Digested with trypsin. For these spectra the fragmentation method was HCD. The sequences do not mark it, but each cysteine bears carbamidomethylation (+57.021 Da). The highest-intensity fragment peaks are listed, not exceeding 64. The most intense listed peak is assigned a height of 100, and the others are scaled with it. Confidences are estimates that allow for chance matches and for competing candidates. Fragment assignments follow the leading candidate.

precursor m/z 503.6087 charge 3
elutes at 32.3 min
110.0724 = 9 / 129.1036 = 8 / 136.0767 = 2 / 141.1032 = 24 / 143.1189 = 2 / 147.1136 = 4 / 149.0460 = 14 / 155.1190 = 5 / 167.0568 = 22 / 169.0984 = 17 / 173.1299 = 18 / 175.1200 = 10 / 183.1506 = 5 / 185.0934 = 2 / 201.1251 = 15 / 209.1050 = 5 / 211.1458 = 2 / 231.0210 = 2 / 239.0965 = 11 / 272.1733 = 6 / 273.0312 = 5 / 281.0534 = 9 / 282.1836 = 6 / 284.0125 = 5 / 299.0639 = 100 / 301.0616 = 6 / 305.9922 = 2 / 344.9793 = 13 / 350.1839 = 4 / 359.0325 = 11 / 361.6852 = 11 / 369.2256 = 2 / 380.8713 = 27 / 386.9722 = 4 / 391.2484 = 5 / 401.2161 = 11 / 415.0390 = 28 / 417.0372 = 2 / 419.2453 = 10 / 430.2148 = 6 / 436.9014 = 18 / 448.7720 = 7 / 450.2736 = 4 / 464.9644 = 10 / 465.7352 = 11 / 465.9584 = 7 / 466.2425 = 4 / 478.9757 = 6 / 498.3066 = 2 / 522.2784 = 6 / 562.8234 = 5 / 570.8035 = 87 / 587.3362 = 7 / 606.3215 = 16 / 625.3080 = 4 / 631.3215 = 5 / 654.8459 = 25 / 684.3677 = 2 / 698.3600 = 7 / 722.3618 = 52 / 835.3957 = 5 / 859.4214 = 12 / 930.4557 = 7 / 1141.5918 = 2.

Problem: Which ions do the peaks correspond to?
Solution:
110.07,imm. H
141.10,PA-CO internal
169.10,PA internal
173.13,a2
175.12,y1
183.15,PL-CO internal
185.09,SP internal
201.13,b2
209.11,AH internal
211.15,PL internal
282.18,APL internal
361.69,y6(2+)
401.22,y3
419.25,PLAH internal
430.21,y7(2+)
436.90,y12(3+)
450.27,PAPLA internal
465.74,y8(2+)
522.28,y9(2+)
570.80,y10(2+)
587.34,PAPLAH internal
606.32,y11(2+)
625.31,y5
654.85,y12(2+)
698.36,y13(2+)
722.36,y6
859.42,y7
930.46,y8

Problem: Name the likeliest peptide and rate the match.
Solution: LSPAPLAHPSHPER (confidence 99%)